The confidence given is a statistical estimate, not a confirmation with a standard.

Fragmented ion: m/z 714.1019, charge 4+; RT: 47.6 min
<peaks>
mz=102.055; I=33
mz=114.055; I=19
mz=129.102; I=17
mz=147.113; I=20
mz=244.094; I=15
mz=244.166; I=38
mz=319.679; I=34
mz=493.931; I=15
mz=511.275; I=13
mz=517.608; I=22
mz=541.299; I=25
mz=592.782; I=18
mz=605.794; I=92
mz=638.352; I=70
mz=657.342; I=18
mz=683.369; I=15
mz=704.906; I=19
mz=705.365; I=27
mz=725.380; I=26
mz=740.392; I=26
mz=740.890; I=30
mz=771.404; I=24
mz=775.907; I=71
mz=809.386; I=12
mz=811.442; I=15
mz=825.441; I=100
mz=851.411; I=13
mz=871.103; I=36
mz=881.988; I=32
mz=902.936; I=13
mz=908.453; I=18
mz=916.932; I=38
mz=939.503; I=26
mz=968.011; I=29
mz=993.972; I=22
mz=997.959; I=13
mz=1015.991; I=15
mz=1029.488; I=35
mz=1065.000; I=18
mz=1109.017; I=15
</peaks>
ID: (+43.01)-AENGESSGPPRPSRGPAAAPGAASPPAEPK [very low, 30%] or other [moderate, 70%]
Annotated peaks:
638.35	y6
244.17	y2
916.93	b19 2+
1029.49	b22 2+
319.68	y6 2+
102.06	immonium E
725.38	y7
541.30	y5
993.97	b21 2+
147.11	y1
657.34	y15-H2O 2+
1065.00	b23 2+
129.10	y1-H2O
244.09	b2
511.28	y11 2+

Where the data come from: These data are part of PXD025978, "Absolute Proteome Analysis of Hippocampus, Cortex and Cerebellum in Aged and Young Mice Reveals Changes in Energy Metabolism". Taxonomy: Mus musculus. Conditions of this sample: strain: C57BL/10J; extract: SDS lysate, MED FASP LysC and trypsin digest. Peptides were produced with trypsin as the protease. Fragmentation: HCD; instrument: Q Exactive HF.